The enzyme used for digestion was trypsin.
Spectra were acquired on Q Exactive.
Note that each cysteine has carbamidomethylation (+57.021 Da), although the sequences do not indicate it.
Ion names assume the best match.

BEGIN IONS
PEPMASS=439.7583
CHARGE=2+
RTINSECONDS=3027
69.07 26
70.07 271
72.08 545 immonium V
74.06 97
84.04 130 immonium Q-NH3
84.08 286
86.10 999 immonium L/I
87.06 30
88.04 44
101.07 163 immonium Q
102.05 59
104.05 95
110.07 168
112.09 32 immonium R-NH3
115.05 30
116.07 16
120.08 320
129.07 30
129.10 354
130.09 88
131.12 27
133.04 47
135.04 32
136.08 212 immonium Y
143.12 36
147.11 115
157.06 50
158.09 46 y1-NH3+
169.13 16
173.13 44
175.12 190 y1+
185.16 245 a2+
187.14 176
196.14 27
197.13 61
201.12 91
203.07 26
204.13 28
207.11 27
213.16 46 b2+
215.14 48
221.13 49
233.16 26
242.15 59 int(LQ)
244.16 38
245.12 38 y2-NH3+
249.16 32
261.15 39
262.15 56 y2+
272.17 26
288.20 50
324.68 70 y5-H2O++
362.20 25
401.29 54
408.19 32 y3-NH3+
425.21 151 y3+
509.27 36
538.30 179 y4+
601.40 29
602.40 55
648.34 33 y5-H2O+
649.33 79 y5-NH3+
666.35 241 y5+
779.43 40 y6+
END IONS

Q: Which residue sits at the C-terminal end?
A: Arginine, i.e. R.

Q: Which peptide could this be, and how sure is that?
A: {"VLQIYSR": "99%"}

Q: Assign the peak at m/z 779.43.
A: What appears at m/z 779.43 is y6+, namely the last 6 residues (LQIYSR), charge 1+.

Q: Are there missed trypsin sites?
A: Zero missed sites.

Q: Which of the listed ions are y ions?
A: y1, y2, y3, y4, y5 and y6.

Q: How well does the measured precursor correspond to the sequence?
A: Expected m/z 439.7584; deviation -0.1 ppm.